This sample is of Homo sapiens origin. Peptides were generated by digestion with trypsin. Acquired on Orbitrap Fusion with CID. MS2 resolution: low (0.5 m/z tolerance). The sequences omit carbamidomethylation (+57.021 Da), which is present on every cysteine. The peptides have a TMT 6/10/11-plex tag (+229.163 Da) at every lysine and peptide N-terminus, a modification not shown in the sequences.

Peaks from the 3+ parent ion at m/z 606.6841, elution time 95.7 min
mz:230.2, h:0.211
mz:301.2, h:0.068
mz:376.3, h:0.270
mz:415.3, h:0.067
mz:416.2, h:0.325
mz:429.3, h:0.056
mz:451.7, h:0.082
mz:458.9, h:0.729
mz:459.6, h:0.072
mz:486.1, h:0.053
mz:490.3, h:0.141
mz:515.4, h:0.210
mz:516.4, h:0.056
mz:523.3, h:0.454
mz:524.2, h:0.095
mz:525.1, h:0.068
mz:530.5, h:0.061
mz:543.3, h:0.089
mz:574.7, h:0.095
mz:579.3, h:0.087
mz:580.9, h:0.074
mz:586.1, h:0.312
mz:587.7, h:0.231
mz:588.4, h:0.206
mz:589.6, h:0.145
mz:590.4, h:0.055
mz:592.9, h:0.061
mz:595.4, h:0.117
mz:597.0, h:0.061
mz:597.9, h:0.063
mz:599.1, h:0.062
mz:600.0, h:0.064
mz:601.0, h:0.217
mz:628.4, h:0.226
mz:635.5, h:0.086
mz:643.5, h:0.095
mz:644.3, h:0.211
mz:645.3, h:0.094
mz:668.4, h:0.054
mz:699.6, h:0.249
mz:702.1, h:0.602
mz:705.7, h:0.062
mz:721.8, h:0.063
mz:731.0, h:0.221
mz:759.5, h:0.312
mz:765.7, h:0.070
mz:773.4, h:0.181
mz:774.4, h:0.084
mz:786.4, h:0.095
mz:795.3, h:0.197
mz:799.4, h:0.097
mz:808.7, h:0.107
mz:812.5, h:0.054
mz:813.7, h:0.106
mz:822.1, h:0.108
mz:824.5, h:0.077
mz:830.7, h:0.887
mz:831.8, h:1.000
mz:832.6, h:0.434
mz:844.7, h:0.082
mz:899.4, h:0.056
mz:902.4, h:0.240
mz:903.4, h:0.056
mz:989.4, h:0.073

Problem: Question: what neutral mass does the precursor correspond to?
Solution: First m/z − 1.00728, then × 3: 1817.030 Da.

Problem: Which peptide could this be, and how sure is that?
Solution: ADVEEESLALRK
Probability: 0.99
Runners-up: none

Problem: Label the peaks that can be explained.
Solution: b1 (301.2) | y1 (376.3) | y5(2+) (415.3) | b2 (416.2) | b6(2+) (451.7) | y6(2+) (458.9) | b3 or y2-NH3 (515.4) | y7(2+) (523.3) | b9(2+) or y8(2+) (587.7) | prec-H2O(3+) (601.0) | y3-NH3 (628.4) | b4 (644.3) | y4-NH3 (699.6) | y10(2+) (702.1) | b11(2+) (721.8) | y11(2+) (759.5) | b5 (773.4) | b5 M+1 (774.4) | y5-NH3 (812.5) | b6 (902.4) | b6 M+1 (903.4) | b7 (989.4)

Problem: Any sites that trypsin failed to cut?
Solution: 1 (after R11).